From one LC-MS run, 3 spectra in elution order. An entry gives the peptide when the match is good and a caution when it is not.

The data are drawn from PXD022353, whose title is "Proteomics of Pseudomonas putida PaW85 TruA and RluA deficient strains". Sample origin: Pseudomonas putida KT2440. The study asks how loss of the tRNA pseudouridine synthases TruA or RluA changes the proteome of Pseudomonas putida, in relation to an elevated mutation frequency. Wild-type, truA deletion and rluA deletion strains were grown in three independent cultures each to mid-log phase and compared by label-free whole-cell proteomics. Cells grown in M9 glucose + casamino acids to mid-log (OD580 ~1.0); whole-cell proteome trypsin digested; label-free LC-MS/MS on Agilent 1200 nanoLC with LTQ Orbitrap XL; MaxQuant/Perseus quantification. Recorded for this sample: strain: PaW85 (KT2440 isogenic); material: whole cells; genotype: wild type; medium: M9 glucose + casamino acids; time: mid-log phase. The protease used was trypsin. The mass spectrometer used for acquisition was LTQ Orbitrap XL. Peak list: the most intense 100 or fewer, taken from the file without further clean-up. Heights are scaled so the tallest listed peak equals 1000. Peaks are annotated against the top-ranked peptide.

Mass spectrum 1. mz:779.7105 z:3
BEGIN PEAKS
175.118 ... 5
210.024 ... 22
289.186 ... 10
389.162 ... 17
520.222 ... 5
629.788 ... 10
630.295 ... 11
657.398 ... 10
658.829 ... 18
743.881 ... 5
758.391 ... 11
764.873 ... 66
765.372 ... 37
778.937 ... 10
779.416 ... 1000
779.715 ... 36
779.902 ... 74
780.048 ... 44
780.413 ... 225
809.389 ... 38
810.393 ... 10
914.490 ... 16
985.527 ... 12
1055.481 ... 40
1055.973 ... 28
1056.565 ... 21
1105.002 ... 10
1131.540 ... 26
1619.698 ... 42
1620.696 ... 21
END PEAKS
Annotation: y3+ (289.186); y10+ (1131.540); y12++ (658.829); y14++ (764.873); y19++ (1055.481); y20++ (1105.002); b7+ (809.389); y14++ M+1 (765.372); b7+ M+1 (810.393)
Potential peptides:
- KVATYMDPDGKGQDWNLEAAK [90%]
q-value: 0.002

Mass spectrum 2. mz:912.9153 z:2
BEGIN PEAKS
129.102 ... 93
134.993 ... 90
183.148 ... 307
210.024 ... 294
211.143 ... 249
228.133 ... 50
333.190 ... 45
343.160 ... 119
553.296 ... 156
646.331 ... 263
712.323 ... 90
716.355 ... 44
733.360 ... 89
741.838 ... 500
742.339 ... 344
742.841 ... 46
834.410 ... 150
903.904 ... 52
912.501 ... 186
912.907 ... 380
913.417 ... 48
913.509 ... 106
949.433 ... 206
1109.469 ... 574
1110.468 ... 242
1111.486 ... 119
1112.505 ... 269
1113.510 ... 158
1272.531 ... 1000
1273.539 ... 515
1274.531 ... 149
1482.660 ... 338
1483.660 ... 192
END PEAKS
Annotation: y5+ (646.331); y6+ (733.360); y7+ (834.410); y8+ (949.433); y9+ (1109.469); y10+ (1272.531); y12+ (1482.660); y12++ (741.838); b3+ (228.133); b4+ (343.160); b6+ (553.296); b7+ (716.355); prec-H2O++ (903.904); prec++ (912.907); int PI-CO (183.148); int PI (211.143); y12++ M+1 (742.339); y12++ M+2 (742.841); prec++ M+1 (913.417); y9+ M+1 (1110.468); y10+ M+1 (1273.539); y12+ M+1 (1483.660)
Potential peptides:
- GGLDPIYC[Carbamidomethyl]DTSPC[Carbamidomethyl]TLR [99%]
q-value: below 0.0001

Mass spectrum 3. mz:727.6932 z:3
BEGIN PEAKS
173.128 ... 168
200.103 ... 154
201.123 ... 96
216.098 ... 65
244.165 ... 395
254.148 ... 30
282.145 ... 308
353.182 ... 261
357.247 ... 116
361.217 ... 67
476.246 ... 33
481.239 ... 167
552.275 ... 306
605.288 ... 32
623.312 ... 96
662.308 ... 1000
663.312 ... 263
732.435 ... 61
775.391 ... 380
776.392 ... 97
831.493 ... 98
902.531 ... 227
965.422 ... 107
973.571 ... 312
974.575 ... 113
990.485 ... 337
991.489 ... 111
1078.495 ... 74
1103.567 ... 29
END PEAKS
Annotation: y3+ (361.217); y4+ (476.246); y5+ (605.288); y6+ (662.308); y7+ (775.391); y9+ (990.485); y10+ (1103.567); b2+ (201.123); b8+ (965.422); b9+ (1078.495); a2+ (173.128); int SQ (216.098); y6+ M+1 (663.312); y7+ M+1 (776.392); y9+ M+1 (991.489)
Potential peptides:
- SLEQNYTEILSQIGEDVSR [50%]
- SLEQNYTEILSQLGEDVSR [50%]